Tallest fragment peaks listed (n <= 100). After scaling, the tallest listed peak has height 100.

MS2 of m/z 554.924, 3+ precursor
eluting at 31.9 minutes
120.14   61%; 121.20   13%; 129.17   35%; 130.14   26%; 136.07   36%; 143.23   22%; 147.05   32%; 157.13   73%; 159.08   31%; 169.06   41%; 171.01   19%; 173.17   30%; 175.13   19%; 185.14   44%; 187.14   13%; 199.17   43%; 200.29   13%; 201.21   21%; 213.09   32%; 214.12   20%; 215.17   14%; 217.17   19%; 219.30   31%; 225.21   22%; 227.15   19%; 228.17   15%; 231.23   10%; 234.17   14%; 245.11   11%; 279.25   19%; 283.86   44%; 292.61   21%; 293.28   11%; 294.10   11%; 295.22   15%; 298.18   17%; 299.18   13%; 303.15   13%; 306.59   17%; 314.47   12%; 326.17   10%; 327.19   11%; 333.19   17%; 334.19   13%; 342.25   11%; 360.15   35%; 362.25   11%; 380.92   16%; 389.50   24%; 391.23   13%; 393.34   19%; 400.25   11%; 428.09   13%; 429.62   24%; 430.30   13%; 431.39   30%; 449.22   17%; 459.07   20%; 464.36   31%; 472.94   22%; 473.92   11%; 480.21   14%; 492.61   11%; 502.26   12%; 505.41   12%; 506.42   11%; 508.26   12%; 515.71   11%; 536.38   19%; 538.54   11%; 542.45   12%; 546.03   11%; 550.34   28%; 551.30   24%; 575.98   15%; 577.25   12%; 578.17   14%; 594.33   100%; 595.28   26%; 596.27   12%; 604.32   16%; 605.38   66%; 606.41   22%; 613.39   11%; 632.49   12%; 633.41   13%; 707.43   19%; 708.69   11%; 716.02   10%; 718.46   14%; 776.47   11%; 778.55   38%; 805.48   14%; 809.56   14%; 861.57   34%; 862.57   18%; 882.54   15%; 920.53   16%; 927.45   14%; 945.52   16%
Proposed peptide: HSHSYMDSLPDFVK
Reliability: high, 99%
Chemical formula: C74H107N19O23S
Calculated mass: 1661.7508 Da
Intensity explained: 21%
Cleavages seen: 9 of 13
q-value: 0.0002
Residues the ladder does not order: H1-H3, Y5-M6, F12-V13
Fragment annotation: 120.14 (immonium F), 129.17 (y1-H2O), 136.07 (immonium Y), 147.05 (y1), 225.21 (b2 or b4 2+), 362.25 (b3), 393.34 (y3), 429.62 (b7 2+), 449.22 (b4), 464.36 (b8-H2O 2+), 508.26 (y4), 605.38 (y5), 606.41 (y5 isotope), 718.46 (y6), 805.48 (y7), 920.53 (y8)

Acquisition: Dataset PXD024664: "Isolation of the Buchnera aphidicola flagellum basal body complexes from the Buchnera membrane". Sample from Buchnera aphidicola str. APS (Acyrthosiphon pisum). Tests a procedure to isolate flagellum basal body complexes from the membrane of the aphid endosymbiont Buchnera aphidicola. Samples were taken at five successive purification steps (lysate, pH 10, first spin, third spin, final pellet) and analysed by proteomics to follow the enrichment of flagellum-related proteins. Experimental condition: strain: APS (symbiont of Acyrthosiphon pisum); material: Buchnera cells isolated from pea aphids; host: Acyrthosiphon pisum line LSR1, 4th instar. Digestion was done with trypsin. Tandem mass spectra were obtained on Orbitrap Fusion. Expect fragment mass errors of up to 0.5 m/z.